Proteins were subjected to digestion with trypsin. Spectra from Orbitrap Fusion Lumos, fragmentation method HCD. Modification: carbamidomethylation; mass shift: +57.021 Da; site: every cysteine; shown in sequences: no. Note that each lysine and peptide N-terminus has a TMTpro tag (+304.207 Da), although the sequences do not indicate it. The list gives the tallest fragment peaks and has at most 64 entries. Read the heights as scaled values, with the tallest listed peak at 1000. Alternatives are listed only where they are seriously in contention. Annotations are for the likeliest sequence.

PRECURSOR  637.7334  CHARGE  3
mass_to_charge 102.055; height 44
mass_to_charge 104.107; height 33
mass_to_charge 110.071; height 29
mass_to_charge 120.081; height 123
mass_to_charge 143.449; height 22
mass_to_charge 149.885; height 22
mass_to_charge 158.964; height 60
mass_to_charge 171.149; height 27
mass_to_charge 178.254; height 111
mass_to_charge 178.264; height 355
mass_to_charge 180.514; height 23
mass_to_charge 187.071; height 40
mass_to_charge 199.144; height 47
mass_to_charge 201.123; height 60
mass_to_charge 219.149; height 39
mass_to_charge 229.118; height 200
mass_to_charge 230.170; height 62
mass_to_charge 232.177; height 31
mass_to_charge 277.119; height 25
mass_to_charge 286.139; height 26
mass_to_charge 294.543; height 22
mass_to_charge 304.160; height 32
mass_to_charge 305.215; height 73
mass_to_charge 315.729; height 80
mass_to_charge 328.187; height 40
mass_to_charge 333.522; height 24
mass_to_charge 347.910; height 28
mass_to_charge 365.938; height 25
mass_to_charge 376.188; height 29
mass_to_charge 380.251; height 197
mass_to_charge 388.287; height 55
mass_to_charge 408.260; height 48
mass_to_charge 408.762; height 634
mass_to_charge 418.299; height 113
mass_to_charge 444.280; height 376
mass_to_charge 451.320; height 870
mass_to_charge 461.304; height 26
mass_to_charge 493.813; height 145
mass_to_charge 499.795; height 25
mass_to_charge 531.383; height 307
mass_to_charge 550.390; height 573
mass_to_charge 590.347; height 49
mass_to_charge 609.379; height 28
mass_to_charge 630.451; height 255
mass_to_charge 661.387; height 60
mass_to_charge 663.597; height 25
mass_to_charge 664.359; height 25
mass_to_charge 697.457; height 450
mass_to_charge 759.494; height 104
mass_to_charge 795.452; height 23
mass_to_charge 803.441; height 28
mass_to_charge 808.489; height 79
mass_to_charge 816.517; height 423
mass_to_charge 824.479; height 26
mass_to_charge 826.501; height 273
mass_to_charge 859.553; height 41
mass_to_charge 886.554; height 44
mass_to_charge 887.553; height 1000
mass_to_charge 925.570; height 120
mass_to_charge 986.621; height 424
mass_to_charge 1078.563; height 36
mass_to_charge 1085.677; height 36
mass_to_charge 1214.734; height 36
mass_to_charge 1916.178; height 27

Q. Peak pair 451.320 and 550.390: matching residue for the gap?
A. The spacing comes out at 99.070. That corresponds to valine (V), residue mass 99.068.

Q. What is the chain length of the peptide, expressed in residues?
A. The peptide has 12 residues.

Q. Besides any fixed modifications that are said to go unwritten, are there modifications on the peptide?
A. The answer is no.

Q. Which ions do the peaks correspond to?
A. {"immonium E": 102.06, "immonium F": 120.08, "int VV-CO": 171.15, "int EG": 187.07, "int VV": 199.14, "int VE-CO": 201.12, "int VE": 229.12, "int EF": 277.12, "int VEG": 286.14, "whole tag": 305.22, "int VVE": 328.19, "int VEF": 376.19, "b1": 418.30, "y1": 451.32, "b2": 531.38, "y2": 550.39, "b3": 630.45, "y3": 697.46, "b4": 759.49, "y4-H2O": 808.49, "b5": 816.52, "y4": 826.50, "a6": 859.55, "b6": 887.55, "y5": 925.57, "b7": 986.62, "b9": 1214.73}

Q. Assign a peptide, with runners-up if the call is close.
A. {"LIVEGAVVEFVK": "confident, 99%"}

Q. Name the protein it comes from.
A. Titin (Ttn, A2ASS6), residues 2266 to 2277.

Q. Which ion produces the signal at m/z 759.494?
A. Peak at m/z 759.494, assigned b4: the first 4 residues (LIVE), charge 1+.